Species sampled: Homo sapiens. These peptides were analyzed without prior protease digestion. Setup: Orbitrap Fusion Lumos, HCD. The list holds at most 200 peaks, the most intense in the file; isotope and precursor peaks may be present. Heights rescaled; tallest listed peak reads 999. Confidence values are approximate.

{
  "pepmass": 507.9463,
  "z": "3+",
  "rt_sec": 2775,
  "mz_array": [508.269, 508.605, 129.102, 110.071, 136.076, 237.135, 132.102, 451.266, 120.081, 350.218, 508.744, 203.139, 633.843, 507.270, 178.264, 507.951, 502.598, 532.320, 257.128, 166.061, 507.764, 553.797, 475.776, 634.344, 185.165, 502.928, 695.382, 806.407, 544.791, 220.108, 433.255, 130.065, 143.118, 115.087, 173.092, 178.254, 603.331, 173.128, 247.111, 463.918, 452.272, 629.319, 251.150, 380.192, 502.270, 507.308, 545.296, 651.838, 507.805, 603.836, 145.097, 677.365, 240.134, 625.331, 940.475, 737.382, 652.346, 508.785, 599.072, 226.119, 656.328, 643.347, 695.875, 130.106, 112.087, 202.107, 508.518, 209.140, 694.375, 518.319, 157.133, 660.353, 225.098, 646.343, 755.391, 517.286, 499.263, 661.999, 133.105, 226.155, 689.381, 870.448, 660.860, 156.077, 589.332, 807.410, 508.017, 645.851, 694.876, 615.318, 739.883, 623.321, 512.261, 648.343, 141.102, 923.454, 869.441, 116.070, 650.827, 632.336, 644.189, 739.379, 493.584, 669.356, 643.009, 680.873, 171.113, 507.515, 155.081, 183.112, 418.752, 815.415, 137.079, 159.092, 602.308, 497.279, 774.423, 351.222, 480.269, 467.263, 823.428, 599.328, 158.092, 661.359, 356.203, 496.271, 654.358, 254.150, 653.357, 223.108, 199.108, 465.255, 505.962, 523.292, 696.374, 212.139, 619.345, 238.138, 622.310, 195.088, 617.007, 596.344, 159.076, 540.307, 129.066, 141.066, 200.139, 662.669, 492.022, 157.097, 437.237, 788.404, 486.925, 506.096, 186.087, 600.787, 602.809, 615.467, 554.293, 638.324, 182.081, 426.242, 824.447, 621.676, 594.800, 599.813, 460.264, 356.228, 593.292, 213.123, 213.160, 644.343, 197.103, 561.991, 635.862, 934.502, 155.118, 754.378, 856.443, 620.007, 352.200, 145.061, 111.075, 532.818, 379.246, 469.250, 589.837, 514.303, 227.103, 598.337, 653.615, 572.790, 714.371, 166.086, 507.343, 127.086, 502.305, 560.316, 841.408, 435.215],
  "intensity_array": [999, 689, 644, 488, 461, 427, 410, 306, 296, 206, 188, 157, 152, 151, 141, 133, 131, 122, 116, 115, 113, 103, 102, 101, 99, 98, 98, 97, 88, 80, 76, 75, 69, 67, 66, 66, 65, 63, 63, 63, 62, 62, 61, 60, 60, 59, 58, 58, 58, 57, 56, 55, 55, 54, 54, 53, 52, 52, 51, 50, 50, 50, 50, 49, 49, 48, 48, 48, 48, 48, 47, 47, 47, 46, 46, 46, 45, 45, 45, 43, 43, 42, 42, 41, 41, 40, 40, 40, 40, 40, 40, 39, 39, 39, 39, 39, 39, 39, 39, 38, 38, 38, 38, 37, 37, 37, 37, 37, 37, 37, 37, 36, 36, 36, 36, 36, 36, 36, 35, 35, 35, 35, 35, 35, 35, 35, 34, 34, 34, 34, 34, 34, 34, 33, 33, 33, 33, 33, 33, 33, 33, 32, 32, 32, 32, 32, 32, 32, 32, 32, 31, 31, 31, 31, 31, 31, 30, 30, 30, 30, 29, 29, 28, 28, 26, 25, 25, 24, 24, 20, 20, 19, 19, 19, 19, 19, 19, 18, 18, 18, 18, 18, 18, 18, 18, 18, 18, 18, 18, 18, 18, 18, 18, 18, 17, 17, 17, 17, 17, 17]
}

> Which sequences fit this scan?
VHLTPEEKTAVNAL
How sure: very strong, 99%

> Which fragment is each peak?
132.102: y1
203.139: y2
237.135: b2
350.218: b3
451.266: b4
677.365: b6
806.407: b7
934.502: b8
553.797: b10++
603.331: b11++
660.353: b12++
695.875: b13++
433.255: b4-H2O
544.791: b10-H2O++
651.838: b12-NH3++
209.140: a2
502.270: precursor-NH3+++
507.951: precursor+++
352.200: internal-HLT
656.328: internal-PEEKTA
110.071: imm H
111.075: imm H M+1
133.105: y1 M+1
238.138: b2 M+1
351.222: b3 M+1
452.272: b4 M+1
545.296: b10-H2O++ M+1
603.836: b11++ M+1
652.346: b12-NH3++ M+1
660.860: b12++ M+1
661.359: b12++ M+2
696.374: b13++ M+1
807.410: b7 M+1